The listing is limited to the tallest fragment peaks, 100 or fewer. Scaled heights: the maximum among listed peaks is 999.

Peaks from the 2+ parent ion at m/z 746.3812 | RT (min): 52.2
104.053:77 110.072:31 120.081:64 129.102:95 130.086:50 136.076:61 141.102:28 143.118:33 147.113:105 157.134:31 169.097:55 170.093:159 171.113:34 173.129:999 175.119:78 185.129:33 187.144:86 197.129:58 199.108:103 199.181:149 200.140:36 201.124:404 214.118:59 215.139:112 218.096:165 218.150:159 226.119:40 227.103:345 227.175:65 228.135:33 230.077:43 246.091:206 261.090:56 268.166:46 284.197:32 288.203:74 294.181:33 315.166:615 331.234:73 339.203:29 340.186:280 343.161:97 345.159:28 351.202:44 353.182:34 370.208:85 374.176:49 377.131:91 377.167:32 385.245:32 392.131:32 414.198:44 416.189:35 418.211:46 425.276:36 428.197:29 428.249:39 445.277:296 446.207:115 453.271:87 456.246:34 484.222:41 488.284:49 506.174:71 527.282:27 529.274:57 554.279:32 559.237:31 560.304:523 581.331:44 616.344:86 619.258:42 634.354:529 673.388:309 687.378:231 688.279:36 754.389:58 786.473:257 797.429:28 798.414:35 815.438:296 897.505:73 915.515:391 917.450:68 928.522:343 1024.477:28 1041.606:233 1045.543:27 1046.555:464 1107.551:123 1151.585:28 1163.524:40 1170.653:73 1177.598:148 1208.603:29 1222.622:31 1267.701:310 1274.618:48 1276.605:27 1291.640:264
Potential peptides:
1) TVNMMELIN(+0.98)NIAK: 0.99
Calculated monoisotopic mass: 1490.7473 Da | Precursor mass error: +0.4 ppm | Explained intensity: 58% | Bonds covered: 11 of 12 | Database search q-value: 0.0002 | Source protein: ATP synthase subunit beta (atpD, Q0K5M7) | Residues: 163-175 | Order taken from the database: T1-V2
Annotated peaks: Imm-M at 104.053, y1-H2O at 129.102, y1-NH3 at 130.086, y1 at 147.113, int. IA-CO at 157.134, a2 at 173.129, int. IA at 185.129, int. LI-CO at 199.181, y2-H2O at 200.140, b2 at 201.124, int. VN at 214.118, int. NM-CO at 218.096, y2 at 218.150, int. LI at 227.175, int. NI at 228.135, int. N(+0.98)N at 230.077, int. NM at 246.091, int. ME at 261.090, b3 at 315.166, y3 at 331.234, int. IN(+0.98)N at 343.161, int. VNM at 345.159, int. MEL at 374.176, int. NMM at 377.131, int. MME at 392.131, int. N(+0.98)NIA at 414.198, a4 at 418.211, b4-H2O at 428.197, y4-NH3 at 428.249, y4 at 445.277, b4 at 446.207, int. LIN(+0.98)N at 456.246, int. NMME at 506.174, b5-H2O at 559.237, y5 at 560.304, y6 at 673.388, b6-H2O at 688.279, y7 at 786.473, y8-H2O at 897.505, y8 at 915.515, y9 at 1046.555, y10 at 1177.598, b11 at 1274.618, y11 at 1291.640

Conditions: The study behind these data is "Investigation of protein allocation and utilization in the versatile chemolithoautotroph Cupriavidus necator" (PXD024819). This sample is of Cupriavidus necator H16 origin. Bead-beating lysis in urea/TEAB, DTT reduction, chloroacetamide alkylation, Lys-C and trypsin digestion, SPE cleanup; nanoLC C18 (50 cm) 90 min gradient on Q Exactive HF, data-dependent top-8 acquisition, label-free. The sample: strain: H16 (DSM 428); genome: GCA_000009285.2; material: whole cells; setting: chemostat steady state; medium: minimal medium, ammonium limitation (fructose carbon source); dilution rate: 0.20 per hour. Digestion of the proteins employed trypsin. Acquired on Q Exactive HF with HCD.